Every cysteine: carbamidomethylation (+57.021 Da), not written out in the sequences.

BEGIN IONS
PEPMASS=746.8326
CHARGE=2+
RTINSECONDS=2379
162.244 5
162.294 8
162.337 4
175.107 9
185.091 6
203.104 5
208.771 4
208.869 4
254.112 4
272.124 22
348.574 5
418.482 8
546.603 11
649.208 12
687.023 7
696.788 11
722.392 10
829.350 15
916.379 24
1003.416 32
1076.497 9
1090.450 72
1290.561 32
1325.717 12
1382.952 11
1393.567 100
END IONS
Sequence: TTSLSSSYSMEGSR
Estimated confidence: strong
Modified residues: none | Formula: C59H97N17O26S | Theoretical neutral mass: 1491.6511 Da | Backbone bonds with an ion: 5 of 13 | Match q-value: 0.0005 | Measured neutral mass: 1491.651 Da | Order taken from the database: S3-L4, Y8-R14
Ion assignments: 829.35 (y7), 916.38 (y8), 1003.42 (y9), 1090.45 (y10), 1290.56 (y12), 203.10 (b2), 185.09 (b2-18), 272.12 (b3-18), 175.11 (a2)

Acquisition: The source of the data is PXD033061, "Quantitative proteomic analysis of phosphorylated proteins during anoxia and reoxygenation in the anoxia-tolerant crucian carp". Species: Carassius carassius. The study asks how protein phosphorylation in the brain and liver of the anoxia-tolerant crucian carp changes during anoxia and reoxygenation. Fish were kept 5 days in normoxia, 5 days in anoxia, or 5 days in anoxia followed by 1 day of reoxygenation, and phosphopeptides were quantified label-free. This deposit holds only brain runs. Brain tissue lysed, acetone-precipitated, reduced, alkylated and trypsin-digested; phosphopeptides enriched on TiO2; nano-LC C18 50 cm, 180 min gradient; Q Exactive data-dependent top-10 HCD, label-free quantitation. Experimental condition: material: brain; extract: phosphopeptides (TiO2 enrichment). The proteins were cleaved with trypsin. Source instrument: Q Exactive.